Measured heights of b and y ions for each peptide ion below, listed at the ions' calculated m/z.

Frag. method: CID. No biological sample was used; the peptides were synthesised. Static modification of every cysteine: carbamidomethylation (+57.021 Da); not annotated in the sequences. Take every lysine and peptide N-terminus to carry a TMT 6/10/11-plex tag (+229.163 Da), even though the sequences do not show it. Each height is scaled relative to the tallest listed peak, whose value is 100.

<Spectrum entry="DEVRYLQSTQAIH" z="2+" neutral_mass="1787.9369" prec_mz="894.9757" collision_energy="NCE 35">
<mz_array>345.1971 474.2397 567.3113 610.8273 656.3362 661.3511 722.8808 725.3804 729.4092 760.8990 784.3948 817.4410 1005.5566 1060.5422 1133.6152 1216.6433 1220.6472 1315.7117 1444.7543 1449.7535 1520.7906 1633.8748</mz_array>
<intensity_array>5 4 1 1 3 2 3 18 3 78 2 100 3 1 5 2 2 5 4 3 6 22</intensity_array>
<annotation>"b1" "b2" "b7(2+)" "b8(2+)" "y6" "b9(2+)" "y12(2+)" "b10(2+)" "b4" "b11(2+)" "y7" "b12(2+)" "b6" "y9" "b7" "y10" "b8" "y11" "y12" "b10" "b11" "b12"</annotation>
</Spectrum>

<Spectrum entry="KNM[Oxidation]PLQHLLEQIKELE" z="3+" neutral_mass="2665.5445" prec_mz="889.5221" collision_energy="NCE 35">
<mz_array>424.7569 529.8253 587.4281 593.8546 615.8608 662.3840 672.4028 701.4710 718.9260 740.9323 747.4450 775.4681 839.9894 848.5064 860.5291 861.5036 904.0187 910.0300 960.5607 988.5876 1058.6433 1117.6302 1139.1897 1186.7018 1230.7142 1260.2529 1343.7983 1480.8573</mz_array>
<intensity_array>7 13 20 27 20 93 13 20 100 33 73 47 67 13 47 40 40 20 40 53 7 67 13 27 100 7 47 20</intensity_array>
<annotation>"b3(2+)" "b5(2+)" "b1" "b6(2+)" "y8(2+)" "b7(2+)" "y9(2+)" "b2" "b8(2+)" "y10(2+)" "y4" "b9(2+)" "b10(2+)" "b3" "y5" "y12(2+)" "b11(2+)" "y13(2+)" "b12(2+)" "y6" "b5" "y7" "b13(2+)" "b6" "y8" "b15(2+)" "y9" "y10"</annotation>
</Spectrum>

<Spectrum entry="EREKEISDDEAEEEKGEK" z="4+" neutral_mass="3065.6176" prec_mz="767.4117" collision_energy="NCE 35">
<mz_array>359.2128 376.2757 377.5572 460.3025 501.3109 505.3183 515.3139 524.8238 562.3398 565.8322 589.3451 608.6352 622.3741 630.6546 644.3565 653.8664 665.8902 673.6688 689.3849 716.6830 723.4036 753.9062 780.9171 808.4301 811.4197 835.7690 845.4384 851.4443 854.7761 868.9332 880.9570 897.7903 903.4780 912.4492 919.5977 945.4783 968.9912 1009.9996 1033.5125 1074.5209 1377.7626</mz_array>
<intensity_array>2 11 2 22 4 2 7 20 16 16 22 2 7 2 7 7 9 4 27 7 100 20 60 9 60 11 27 13 4 9 4 20 13 11 7 18 20 20 2 13 11</intensity_array>
<annotation>"b1" "y1" "b5(3+)" "y4(2+)" "b4(2+)" "y2" "b2" "y5(2+)" "y3" "b5(2+)" "y6(2+)" "y12(3+)" "b6(2+)" "b12(3+)" "b3" "y7(2+)" "b7(2+)" "b13(3+)" "y8(2+)" "b14(3+)" "b8(2+)" "y9(2+)" "b9(2+)" "y15(3+)" "y10(2+)" "b15(3+)" "b10(2+)" "y16(3+)" "b16(3+)" "y11(2+)" "b11(2+)" "b17(3+)" "y17(3+)" "y12(2+)" "y4" "b12(2+)" "y13(2+)" "b13(2+)" "y14(2+)" "b14(2+)" "y8"</annotation>
</Spectrum>

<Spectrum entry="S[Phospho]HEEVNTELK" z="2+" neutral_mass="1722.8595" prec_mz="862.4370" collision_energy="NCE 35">
<mz_array>376.2757 397.1686 417.2502 446.1942 489.3598 531.3057 534.2275 553.7395 595.8270 618.4024 663.2701 664.3564 674.8028 719.4501 792.3127 833.4930 891.3811 932.5614 1005.4240 1061.6040 1106.4717 1190.6466 1235.5143 1327.7056 1348.5984</mz_array>
<intensity_array>65 40 4 8 66 3 3 2 3 29 39 23 48 59 44 100 30 87 15 60 3 30 19 69 28</intensity_array>
<annotation>"y1" "b1" "y5(2+)" "b5(2+)" "y2" "y7(2+)" "b2" "b7(2+)" "y8(2+)" "y3" "b3" "y9(2+)" "b9(2+)" "y4" "b4" "y5" "b5" "y6" "b6" "y7" "b7" "y8" "b8" "y9" "b9"</annotation>
</Spectrum>

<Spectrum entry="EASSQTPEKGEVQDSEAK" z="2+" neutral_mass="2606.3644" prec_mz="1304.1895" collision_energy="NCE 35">
<mz_array>376.2757 430.2499 447.3128 517.2819 576.3555 604.3140 663.3875 708.8904 732.3726 774.9353 778.4144 801.9224 833.4202 851.4566 887.9830 906.4730 915.4859 930.4730 938.5068 972.9994 1005.5414 1016.5154 1046.0521 1059.5156 1081.0367 1089.5681 1116.5553 1125.0867 1134.5840 1191.6055 1416.7734 1473.7949 1548.8634 1602.8375 1677.9060 1701.9060 1774.9587 1829.9645 1876.0063 1944.9915</mz_array>
<intensity_array>5 3 22 3 6 10 100 1 28 6 9 3 37 1 27 23 4 3 8 51 20 2 15 33 11 16 21 50 8 29 29 8 32 26 4 13 69 10 15 81</intensity_array>
<annotation>"y1" "b2" "y2" "b3" "y3" "b4" "y4" "b9(2+)" "b5" "y10(2+)" "y5" "b11(2+)" "b6" "b12(2+)" "y12(2+)" "y6" "b13(2+)" "b7" "y13(2+)" "b14(2+)" "y7" "b15(2+)" "y15(2+)" "b8" "b16(2+)" "y16(2+)" "b17(2+)" "y17(2+)" "y8" "y9" "b9" "b10" "y10" "b11" "y11" "b12" "y12" "b13" "y13" "b14"</annotation>
</Spectrum>

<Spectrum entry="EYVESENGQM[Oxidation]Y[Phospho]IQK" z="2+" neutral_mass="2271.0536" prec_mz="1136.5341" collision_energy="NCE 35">
<mz_array>359.2128 376.2757 504.3343 522.2761 617.4184 621.3445 718.3281 750.3871 761.8442 826.3655 837.4192 860.4481 875.8997 957.4313 966.4617 1007.4835 1080.5046 1192.5635 1265.5847 1306.6064 1412.6201 1522.6810 1651.7236 1655.6498 1750.7920 1768.7339 1896.7925 1913.8553</mz_array>
<intensity_array>21 28 26 39 16 43 1 71 1 3 22 14 2 4 44 12 100 18 14 18 3 16 4 4 2 3 6 1</intensity_array>
<annotation>"b1" "y1" "y2" "b2" "y3" "b3" "y9(2+)" "b4" "y10(2+)" "y11(2+)" "b5" "y4" "y12(2+)" "y13(2+)" "b6" "y5" "b7" "y7" "b9" "y8" "b10" "y10" "y11" "b11" "y12" "b12" "b13" "y13"</annotation>
</Spectrum>

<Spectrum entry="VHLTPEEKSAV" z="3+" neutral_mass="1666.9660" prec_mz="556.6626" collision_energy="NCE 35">
<mz_array>290.1944 329.2386 340.7183 453.7660 466.2975 494.7793 518.2872 545.3031 579.3816 633.4133 680.4293 696.9162 762.4559 891.4985 988.5513</mz_array>
<intensity_array>2 2 20 4 10 100 24 6 6 4 46 3 5 2 11</intensity_array>
<annotation>"b3(2+)" "b1" "b4(2+)" "b6(2+)" "b2" "y7(2+)" "b7(2+)" "y8(2+)" "b3" "y4" "b4" "b8(2+)" "y5" "y6" "y7"</annotation>
</Spectrum>